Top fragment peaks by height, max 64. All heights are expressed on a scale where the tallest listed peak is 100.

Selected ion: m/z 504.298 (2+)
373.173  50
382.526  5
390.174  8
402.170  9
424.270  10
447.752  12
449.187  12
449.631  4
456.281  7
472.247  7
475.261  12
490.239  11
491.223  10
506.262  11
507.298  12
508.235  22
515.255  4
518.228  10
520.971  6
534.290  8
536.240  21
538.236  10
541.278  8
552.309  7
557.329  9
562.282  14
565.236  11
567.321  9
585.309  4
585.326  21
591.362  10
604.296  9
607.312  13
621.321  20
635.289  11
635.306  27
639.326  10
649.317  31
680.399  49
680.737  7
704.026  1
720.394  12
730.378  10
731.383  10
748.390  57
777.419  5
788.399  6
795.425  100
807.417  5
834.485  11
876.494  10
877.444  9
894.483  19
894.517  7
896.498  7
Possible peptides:
#1 LVDKEYLK | near certain, 99%
Modified residues: none; Elemental formula: C47H78N10O14; Intensity explained: 48%; Bonds covered: 6 of 7; Organism: Plasmodium berghei; Neutral mass: 1006.581 Da
Labelled peaks:
373.173  50 "internal-DKE"
382.526  5 "n/a"
390.174  8 "n/a"
402.170  9 "n/a"
424.270  10 "n/a"
447.752  12 "y7^2+"
449.187  12 "n/a"
449.631  4 "n/a"
456.281  7 "b4"
472.247  7 "n/a"
475.261  12 "n/a"
490.239  11 "n/a"
491.223  10 "n/a"
506.262  11 "n/a"
507.298  12 "n/a"
508.235  22 "n/a"
515.255  4 "n/a"
518.228  10 "n/a"
520.971  6 "n/a"
534.290  8 "y4-H2O"
536.240  21 "internal-DKEY"
538.236  10 "n/a"
541.278  8 "n/a"
552.309  7 "y4"
557.329  9 "a5"
562.282  14 "n/a"
565.236  11 "n/a"
567.321  9 "b5-H2O"
585.309  4 "n/a"
585.326  21 "b5"
591.362  10 "n/a"
604.296  9 "n/a"
607.312  13 "n/a"
621.321  20 "n/a"
635.289  11 "n/a"
635.306  27 "n/a"
639.326  10 "n/a"
649.317  31 "n/a"
680.399  49 "y5"
680.737  7 "n/a"
704.026  1 "n/a"
720.394  12 "a6"
730.378  10 "b6-H2O"
731.383  10 "n/a"
748.390  57 "b6"
777.419  5 "y6-H2O"
788.399  6 "n/a"
795.425  100 "y6"
807.417  5 "n/a"
834.485  11 "n/a"
876.494  10 "y7-H2O"
877.444  9 "n/a"
894.483  19 "n/a"
894.517  7 "n/a"
896.498  7 "n/a"

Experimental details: Protease used: trypsin.